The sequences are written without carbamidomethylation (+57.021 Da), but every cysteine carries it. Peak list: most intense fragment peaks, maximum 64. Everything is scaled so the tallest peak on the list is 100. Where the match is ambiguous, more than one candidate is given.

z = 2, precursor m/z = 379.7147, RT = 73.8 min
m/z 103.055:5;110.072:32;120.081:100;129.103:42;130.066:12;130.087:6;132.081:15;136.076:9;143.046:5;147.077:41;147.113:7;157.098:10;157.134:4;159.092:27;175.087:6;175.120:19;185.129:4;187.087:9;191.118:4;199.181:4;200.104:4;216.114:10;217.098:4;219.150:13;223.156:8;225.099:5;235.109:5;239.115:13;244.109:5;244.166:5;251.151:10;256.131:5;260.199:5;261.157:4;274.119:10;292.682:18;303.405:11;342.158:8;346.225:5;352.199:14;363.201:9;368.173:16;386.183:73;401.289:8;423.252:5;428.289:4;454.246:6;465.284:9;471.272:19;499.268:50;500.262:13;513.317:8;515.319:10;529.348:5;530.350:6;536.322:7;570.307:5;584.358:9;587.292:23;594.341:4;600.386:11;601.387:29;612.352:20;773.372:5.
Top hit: FTHILAG [more likely than not]
Precursor neutral mass: 757.415 Da
Matched peaks: 147.08 -> y2; 386.18 -> b3; 499.27 -> b4; 612.35 -> b5; 368.17 -> b3-H2O; 594.34 -> b5-H2O; 471.27 -> a4; 584.36 -> a5; 352.20 -> THI internal; 465.28 -> THIL internal; 110.07 -> imm H; 120.08 -> imm F

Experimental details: The sample under study is from Drosophila melanogaster. The peptides come from proteins digested with trypsin. Fragmentation by HCD.